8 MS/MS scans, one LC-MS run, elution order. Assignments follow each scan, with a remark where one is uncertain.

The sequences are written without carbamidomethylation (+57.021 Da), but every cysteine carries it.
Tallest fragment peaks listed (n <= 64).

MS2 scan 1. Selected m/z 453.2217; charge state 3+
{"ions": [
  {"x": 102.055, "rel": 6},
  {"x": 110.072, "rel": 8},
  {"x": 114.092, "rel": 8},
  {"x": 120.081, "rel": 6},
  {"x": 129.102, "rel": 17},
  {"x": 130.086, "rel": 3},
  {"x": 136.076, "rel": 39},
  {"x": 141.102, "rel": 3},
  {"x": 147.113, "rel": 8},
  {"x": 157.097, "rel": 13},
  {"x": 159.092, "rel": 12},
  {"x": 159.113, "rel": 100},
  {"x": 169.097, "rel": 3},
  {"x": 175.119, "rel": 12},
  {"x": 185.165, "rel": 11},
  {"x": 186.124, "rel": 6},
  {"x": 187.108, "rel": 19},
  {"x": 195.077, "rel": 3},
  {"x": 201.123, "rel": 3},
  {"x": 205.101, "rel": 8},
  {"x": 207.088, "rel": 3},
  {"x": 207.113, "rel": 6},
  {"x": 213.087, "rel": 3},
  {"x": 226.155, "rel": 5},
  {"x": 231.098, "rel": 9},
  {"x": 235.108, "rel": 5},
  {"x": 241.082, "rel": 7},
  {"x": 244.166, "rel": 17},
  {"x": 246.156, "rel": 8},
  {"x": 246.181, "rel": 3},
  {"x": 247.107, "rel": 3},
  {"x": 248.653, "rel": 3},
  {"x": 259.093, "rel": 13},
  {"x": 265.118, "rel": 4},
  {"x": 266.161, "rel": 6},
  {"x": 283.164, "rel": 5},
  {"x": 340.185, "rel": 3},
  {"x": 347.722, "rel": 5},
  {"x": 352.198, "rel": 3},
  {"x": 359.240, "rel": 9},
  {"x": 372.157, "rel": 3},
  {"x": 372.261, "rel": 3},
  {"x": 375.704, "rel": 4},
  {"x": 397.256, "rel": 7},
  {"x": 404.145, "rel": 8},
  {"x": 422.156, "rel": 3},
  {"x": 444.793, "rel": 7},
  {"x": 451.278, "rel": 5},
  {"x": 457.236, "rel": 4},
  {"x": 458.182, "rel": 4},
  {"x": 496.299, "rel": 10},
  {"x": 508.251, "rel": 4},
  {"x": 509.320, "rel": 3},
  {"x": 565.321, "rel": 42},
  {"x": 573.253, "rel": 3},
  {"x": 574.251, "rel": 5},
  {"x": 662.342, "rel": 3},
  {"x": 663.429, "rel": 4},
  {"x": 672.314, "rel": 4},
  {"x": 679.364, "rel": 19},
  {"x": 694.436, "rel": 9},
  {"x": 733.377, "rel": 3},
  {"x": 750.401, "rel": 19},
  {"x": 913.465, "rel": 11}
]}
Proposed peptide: unassigned

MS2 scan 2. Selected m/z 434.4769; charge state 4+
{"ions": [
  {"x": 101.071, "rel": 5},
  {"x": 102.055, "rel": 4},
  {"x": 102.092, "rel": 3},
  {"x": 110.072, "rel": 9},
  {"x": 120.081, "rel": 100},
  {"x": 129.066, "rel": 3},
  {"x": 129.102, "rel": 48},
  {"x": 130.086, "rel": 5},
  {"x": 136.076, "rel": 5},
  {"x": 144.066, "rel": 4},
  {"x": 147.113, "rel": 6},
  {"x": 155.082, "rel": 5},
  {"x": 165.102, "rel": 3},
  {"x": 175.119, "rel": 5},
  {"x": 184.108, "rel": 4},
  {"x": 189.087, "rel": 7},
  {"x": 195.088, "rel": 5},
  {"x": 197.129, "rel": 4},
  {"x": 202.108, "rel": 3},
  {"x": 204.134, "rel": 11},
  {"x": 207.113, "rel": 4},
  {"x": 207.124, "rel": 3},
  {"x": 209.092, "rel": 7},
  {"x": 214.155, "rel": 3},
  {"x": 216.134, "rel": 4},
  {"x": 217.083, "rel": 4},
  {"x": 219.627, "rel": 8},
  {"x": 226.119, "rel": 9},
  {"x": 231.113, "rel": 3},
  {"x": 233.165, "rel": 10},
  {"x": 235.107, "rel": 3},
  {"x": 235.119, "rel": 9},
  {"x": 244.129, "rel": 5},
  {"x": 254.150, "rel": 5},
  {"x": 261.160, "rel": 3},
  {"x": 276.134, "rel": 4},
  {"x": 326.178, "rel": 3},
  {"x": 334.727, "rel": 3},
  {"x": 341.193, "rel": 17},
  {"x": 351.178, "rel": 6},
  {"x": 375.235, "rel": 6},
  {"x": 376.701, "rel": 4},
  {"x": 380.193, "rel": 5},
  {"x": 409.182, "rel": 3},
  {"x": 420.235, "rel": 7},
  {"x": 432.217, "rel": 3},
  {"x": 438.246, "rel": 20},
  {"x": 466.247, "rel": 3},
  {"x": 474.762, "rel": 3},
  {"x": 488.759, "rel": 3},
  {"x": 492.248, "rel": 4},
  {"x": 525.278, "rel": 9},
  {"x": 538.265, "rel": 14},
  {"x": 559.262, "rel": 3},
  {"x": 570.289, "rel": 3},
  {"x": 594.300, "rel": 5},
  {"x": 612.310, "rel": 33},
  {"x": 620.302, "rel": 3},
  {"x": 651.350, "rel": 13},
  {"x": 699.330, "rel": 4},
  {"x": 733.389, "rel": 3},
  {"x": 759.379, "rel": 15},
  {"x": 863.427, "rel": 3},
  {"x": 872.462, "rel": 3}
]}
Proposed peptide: DKSKEFQLFSSPHGK, 99%
Modified residues: none; Precursor error: +2.8 ppm; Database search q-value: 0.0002; Protein match: Serotransferrin (TF, P02787); Residues: 296-310
Assigned peaks: y1 147.113; y2 204.134; y3 341.193; y4 438.246; y4^2 219.627; y5 525.278; y6 612.310; y7 759.379; y7^2 380.193; y8 872.462; b2 244.129; b7 863.427; b7^2 432.217; b8^2 488.759; b8^3 326.178; y1-18 129.102; y1-17 130.086; y4-18 420.235; y6-18 594.300; y9-17^2 492.248; b2-18 226.119; b5-18 570.289; a2 216.134; int. HG 195.088; int. FS-28 207.113; int. PH-28 207.124; int. LF-28 233.165; int. FS 235.107; int. PH 235.119; int. LF 261.160; int. FQ 276.134; int. SSPH 409.182; imm Q 101.071; imm E 102.055; imm H 110.072; imm F 120.081

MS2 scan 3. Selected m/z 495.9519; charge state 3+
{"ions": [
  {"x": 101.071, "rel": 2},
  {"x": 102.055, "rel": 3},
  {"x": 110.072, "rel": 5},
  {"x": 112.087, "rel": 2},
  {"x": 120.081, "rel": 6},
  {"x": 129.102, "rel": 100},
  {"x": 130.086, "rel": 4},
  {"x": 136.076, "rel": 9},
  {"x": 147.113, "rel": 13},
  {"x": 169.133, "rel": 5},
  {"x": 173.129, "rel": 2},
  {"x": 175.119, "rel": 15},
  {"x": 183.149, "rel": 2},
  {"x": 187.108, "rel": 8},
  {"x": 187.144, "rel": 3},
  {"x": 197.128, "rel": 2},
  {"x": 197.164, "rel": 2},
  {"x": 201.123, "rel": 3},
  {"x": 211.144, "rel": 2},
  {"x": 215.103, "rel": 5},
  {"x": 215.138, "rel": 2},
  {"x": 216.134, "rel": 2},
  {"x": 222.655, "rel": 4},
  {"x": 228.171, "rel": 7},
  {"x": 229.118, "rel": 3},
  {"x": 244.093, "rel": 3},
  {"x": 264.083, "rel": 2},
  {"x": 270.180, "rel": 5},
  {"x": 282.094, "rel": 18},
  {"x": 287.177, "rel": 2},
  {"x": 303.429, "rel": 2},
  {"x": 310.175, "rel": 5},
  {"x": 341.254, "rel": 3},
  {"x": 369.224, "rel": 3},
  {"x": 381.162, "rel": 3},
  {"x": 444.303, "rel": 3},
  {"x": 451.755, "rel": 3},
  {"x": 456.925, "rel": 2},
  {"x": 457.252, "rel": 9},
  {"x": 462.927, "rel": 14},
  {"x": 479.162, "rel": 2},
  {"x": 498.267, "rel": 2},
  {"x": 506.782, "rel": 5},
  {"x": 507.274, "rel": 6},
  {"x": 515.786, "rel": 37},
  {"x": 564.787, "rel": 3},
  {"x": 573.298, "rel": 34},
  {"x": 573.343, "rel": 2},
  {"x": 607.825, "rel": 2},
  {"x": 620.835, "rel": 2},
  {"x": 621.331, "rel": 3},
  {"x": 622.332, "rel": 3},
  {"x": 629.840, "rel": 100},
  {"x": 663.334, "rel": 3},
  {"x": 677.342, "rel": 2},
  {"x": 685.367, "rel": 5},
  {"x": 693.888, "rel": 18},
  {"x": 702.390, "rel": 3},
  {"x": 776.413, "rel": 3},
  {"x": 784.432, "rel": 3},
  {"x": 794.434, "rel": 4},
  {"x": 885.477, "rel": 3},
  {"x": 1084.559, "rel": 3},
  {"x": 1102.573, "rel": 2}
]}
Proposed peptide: VKIDQTVEELRR, 99%
Modified residues: none; Precursor error: +1.9 ppm; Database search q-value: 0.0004; Protein match: Apolipoprotein A-IV (APOA4, P06727); Residues: 210-221
Assigned peaks: y1 175.119; y3 444.303; y3^2 222.655; y4 573.343; y4^2 287.177; y5 702.390; y7^2 451.755; y8^2 515.786; y9^2 573.298; y10^2 629.840; y11^2 693.888; y11^3 462.927; b2 228.171; b3 341.254; b8^2 457.252; y5-17 685.367; y6-17 784.432; y7-17 885.477; y8-18^2 506.782; y8-17^2 507.274; y9-17^2 564.787; y10-18^2 620.835; y10-17^2 621.331; b2-17 211.144; int. TV-28 173.129; int. TV 201.123; int. ID 229.118; int. DQ 244.093; imm Q 101.071; imm E 102.055; imm R-17 112.087

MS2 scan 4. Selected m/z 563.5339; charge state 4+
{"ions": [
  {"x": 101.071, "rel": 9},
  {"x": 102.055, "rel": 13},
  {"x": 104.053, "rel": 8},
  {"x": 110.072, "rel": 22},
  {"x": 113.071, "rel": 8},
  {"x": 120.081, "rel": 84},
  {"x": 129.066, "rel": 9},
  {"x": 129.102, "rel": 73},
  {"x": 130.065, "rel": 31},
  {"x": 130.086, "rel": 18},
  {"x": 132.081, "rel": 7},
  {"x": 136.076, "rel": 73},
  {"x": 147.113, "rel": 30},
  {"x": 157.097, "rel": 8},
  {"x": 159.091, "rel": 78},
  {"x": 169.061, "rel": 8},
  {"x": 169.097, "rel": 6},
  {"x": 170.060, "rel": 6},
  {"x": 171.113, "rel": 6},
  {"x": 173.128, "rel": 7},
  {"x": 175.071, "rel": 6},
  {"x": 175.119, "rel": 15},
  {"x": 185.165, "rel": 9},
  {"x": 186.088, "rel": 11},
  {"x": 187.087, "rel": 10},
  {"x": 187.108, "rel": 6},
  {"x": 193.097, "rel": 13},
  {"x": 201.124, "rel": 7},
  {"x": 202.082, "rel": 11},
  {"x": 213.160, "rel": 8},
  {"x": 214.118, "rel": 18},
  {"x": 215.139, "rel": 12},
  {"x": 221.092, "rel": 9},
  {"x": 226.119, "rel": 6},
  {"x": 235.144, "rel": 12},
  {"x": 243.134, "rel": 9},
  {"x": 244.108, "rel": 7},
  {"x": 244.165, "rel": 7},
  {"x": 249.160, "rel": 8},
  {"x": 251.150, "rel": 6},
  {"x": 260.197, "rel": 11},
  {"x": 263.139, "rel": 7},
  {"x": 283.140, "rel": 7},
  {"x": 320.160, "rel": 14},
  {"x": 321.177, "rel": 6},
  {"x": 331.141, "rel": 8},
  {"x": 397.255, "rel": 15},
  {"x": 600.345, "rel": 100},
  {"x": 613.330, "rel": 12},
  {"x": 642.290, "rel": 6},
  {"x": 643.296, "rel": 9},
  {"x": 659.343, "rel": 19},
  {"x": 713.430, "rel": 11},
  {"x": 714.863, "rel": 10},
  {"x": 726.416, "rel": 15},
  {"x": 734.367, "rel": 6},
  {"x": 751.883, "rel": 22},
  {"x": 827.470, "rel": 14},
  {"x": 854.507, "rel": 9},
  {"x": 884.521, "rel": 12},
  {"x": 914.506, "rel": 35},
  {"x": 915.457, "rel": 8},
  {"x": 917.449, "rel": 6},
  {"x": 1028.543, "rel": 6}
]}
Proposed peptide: VGYVSGWGQSDNFKLTDHLK, 99%
Modified residues: none; Precursor error: -0.2 ppm; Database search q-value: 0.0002; Protein match: Haptoglobin-related protein (HPR, P00739); Residues: 220-239
Assigned peaks: y1 147.113; y2 260.197; y3 397.255; y5 613.330; y6 726.416; y7 854.507; y11^2 659.343; y13^2 751.883; b2 157.097; b3 320.160; y1-17 130.086; y12-17^2 714.863; a2 129.102; int. VS-18 169.097; int. GQ 186.088; int. VS 187.108; int. GY-28 193.097; int. LT 215.139; int. GY 221.092; int. YV-28 235.144; int. GW 244.108; int. HL 251.150; int. YV 263.139; int. SGW 331.141; imm Q 101.071; imm H 110.072; imm F 120.081; imm Y 136.076; imm W 159.091

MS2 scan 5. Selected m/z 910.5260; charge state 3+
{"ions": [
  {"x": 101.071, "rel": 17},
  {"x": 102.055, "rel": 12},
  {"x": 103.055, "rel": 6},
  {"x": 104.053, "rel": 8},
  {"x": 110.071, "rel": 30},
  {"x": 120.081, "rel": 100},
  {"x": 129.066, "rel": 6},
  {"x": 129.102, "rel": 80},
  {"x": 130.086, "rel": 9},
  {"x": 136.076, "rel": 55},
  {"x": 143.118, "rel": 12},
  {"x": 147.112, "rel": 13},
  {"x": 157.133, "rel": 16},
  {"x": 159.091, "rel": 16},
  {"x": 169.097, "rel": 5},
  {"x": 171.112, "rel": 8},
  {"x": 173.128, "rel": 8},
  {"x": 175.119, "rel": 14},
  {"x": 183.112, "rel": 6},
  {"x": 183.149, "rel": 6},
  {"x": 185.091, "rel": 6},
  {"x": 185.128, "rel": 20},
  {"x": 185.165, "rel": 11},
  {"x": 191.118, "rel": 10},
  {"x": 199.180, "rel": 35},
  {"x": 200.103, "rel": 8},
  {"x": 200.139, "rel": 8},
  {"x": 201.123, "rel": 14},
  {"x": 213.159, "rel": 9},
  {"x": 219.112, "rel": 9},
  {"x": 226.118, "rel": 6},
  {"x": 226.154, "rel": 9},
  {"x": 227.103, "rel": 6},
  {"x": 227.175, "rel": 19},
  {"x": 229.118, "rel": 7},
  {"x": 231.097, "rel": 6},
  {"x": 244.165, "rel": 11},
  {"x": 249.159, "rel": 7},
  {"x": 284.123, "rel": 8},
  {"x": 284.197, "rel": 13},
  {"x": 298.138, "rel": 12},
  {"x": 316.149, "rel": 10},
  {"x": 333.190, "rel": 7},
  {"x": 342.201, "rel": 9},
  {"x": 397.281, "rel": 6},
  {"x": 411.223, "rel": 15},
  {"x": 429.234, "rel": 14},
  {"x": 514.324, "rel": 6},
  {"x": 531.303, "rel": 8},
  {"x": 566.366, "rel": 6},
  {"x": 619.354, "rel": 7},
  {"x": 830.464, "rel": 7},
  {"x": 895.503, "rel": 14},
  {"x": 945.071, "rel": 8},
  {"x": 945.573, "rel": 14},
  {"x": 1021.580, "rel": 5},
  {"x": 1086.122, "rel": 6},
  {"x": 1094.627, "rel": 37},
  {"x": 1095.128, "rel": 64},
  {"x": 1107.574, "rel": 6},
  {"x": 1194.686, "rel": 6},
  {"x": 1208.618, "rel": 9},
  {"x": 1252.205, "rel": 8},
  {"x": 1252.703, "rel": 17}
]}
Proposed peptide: LLDSLPSDTRLVLLNAIYLSAKWK, 90%
Modified residues: none; Precursor error: +1.3 ppm; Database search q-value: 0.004; Protein match: Plasma protease C1 inhibitor (SERPING1, P05155); Residues: 277-300
Assigned peaks: y1 147.112; y2 333.190; y5 619.354; y7 895.503; y16^2 945.071; y19^2 1094.627; y21^2 1194.686; y22^2 1252.205; b2 227.175; b3 342.201; b4 429.234; y1-18 129.102; y1-17 130.086; y19-17^2 1086.122; b4-18 411.223; a2 199.180; int. LDS-18 298.138; int. LDS 316.149; imm Y 136.076; imm W 159.091; y16^2 isotope 945.573; y19^2 isotope 1095.128; y22^2 isotope 1252.703

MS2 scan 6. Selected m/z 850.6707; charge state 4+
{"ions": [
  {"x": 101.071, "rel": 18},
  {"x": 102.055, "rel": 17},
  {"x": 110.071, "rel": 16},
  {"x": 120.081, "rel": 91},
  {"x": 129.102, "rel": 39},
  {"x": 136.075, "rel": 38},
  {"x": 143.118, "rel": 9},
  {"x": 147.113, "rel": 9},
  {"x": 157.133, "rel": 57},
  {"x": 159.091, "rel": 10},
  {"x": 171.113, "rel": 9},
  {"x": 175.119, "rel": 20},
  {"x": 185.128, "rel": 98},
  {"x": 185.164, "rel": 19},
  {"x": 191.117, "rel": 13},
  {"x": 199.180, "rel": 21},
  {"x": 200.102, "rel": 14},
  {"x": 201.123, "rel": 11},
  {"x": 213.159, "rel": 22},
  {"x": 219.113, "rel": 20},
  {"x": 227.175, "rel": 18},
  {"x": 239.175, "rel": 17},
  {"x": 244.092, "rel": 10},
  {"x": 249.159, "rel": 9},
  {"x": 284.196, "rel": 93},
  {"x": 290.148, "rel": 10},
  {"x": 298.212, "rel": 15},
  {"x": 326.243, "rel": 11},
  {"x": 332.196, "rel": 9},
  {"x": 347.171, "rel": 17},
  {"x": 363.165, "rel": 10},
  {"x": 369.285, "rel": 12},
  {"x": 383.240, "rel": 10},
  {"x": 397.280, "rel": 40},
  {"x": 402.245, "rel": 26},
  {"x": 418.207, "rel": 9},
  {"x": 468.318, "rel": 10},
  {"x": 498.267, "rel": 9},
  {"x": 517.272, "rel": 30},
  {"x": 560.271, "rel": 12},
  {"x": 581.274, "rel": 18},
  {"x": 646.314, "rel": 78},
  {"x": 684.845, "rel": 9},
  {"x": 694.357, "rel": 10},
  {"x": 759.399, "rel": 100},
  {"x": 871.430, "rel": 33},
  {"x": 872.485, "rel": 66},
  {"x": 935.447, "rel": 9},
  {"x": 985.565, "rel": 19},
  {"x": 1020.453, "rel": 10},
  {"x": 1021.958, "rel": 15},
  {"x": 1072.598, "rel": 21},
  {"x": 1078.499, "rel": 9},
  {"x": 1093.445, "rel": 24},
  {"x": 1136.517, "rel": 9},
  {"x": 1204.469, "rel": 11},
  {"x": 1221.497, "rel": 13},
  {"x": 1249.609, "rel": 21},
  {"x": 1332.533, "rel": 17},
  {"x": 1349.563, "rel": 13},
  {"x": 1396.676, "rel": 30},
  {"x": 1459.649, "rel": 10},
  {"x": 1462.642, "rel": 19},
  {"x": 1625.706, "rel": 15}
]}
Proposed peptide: [Gln->pyro-Glu]-QKDVDKEFYLFPTVFDENESLLLEDNIR, 90%
Modified residues: cyclisation to pyroglutamate on the N-terminus; Precursor error: -0.6 ppm; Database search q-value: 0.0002; Protein match: Ceruloplasmin (CP, P00450); Residues: 571-598
Assigned peaks: y1 175.119; y3 402.245; y4 517.272; y5 646.314; y6 759.399; y7 872.485; y8 985.565; y9 1072.598; b9 1136.517; b10 1249.609; b11 1396.676; int. PTVFD 560.271; imm Q 101.071; imm E 102.055; imm F 120.081; imm Y 136.075

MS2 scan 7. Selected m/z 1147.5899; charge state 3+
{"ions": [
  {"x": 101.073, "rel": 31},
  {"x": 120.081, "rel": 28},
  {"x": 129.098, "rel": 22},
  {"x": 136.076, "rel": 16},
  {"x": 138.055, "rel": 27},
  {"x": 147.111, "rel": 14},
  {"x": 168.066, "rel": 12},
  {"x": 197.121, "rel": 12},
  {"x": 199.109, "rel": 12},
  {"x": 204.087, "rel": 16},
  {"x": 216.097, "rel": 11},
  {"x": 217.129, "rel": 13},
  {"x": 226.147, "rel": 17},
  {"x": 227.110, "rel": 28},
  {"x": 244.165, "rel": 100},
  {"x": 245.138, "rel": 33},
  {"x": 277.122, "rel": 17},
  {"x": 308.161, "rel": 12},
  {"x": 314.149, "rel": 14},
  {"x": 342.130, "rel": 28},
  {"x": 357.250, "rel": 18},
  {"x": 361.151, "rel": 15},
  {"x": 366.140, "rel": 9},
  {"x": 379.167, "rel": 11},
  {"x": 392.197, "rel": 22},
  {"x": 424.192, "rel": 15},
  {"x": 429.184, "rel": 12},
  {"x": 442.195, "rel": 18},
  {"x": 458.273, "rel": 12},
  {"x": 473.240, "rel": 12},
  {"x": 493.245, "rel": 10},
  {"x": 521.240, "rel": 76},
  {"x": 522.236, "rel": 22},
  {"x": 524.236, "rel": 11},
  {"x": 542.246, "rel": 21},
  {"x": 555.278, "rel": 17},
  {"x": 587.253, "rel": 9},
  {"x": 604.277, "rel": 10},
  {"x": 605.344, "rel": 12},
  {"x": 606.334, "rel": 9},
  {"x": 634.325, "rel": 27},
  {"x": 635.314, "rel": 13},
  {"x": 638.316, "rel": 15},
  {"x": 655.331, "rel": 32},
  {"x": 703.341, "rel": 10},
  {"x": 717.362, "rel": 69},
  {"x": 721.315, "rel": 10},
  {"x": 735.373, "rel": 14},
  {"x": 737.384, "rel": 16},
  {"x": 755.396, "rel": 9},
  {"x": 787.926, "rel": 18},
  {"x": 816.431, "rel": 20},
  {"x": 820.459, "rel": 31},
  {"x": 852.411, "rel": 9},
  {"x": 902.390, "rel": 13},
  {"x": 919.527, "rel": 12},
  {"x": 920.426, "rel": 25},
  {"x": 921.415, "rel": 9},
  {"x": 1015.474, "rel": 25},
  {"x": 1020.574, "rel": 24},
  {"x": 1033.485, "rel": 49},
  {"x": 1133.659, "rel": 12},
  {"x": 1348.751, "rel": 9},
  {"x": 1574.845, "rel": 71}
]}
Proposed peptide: YSQPEDSLIPFFEITVPESQLTVSQFTLPK, 90%
Modified residues: none; Precursor error: +1.2 ppm; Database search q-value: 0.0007; Protein match: Apolipoprotein B-100 (APOB, P04114); Residues: 3800-3829
Assigned peaks: y1 147.111; y2 244.165; y3 357.250; y7 820.459; y8 919.527; y9 1020.574; y10 1133.659; y12 1348.751; y14 1574.845; y14^2 787.926; b9 1033.485; b3-18 361.151; b5-18 587.253; b8-18 902.390; b9-18 1015.474; int. PED 342.130; int. PFF 392.197; int. SQPE 442.195; int. PFFE 521.240; int. PEDSL 542.246; int. PESQL 555.278; int. PFFEI 634.325; int. PEDSLI 655.331; int. PFFEIT 735.373; imm F 120.081; imm Y 136.076

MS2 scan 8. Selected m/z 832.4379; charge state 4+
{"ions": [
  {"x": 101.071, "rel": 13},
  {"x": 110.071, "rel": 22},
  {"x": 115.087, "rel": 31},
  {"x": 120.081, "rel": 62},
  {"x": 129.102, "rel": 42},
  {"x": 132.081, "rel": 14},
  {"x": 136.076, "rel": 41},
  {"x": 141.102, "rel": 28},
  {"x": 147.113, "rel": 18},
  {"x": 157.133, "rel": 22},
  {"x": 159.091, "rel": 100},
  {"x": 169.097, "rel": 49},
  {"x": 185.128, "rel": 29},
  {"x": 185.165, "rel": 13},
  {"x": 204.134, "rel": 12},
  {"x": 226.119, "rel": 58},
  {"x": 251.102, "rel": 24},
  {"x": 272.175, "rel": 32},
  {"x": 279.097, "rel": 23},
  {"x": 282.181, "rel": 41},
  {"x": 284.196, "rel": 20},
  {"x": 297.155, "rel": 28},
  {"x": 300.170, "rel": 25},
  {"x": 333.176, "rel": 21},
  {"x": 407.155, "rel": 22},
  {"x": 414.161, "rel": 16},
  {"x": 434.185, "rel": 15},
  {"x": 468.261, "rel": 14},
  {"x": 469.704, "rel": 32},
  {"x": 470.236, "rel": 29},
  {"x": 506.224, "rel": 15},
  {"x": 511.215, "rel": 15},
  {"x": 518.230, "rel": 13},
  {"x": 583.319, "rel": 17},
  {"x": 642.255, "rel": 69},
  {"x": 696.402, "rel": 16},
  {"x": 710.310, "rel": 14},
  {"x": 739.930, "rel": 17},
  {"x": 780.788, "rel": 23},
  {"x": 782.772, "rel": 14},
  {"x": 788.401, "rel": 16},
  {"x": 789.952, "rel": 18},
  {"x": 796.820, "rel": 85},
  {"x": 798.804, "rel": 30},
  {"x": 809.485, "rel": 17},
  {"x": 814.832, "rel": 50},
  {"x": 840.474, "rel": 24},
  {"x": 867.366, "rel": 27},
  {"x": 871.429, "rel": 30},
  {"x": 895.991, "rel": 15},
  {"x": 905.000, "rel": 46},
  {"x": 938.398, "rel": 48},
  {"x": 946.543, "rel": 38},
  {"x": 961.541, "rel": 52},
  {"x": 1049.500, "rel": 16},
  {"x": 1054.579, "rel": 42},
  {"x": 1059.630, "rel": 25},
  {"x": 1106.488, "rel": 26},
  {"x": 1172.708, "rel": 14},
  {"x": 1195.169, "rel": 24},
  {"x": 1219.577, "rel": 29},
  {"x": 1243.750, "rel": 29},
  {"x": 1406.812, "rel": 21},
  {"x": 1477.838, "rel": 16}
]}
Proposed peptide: NPSDPMPQAPALWIETTAYALLHLLLHEGK, 95%
Modified residues: none; Precursor error: +1.7 ppm; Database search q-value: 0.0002
Assigned peaks: y1 147.113; y2 204.134; y3 333.176; y4 470.236; y5 583.319; y6 696.402; y7 809.485; y8 946.543; y9 1059.630; y10 1172.708; y11 1243.750; y12 1406.812; y13 1477.838; y14^2 789.952; y15^2 840.474; y16^2 905.000; y17^2 961.541; y18^2 1054.579; y21^2 1195.169; b4 414.161; b5 511.215; b6 642.255; b8 867.366; b9 938.398; b11 1106.488; b12 1219.577; y1-18 129.102; y16-18^2 895.991; int. AP-28 141.102; int. AL-28 157.133; int. AP 169.097; int. AL 185.128; int. PQ 226.119; int. LW-28 272.175; int. PAL 282.181; int. PQA 297.155; int. LW 300.170; int. PALW 468.261; imm Q 101.071; imm H 110.071; imm Y 136.076; imm W 159.091

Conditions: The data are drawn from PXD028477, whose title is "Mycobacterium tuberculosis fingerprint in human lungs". The study's record names Homo sapiens and Mycobacterium tuberculosis H37Rv. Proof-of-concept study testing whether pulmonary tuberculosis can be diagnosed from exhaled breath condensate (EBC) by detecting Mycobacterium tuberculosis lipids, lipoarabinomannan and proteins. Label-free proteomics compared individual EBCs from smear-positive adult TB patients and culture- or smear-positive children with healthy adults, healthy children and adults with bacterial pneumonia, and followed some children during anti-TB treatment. Sample details: material: exhaled breath condensate; extract: total protein, trypsin digest. Proteins were digested with trypsin. Run on Q Exactive HF-X.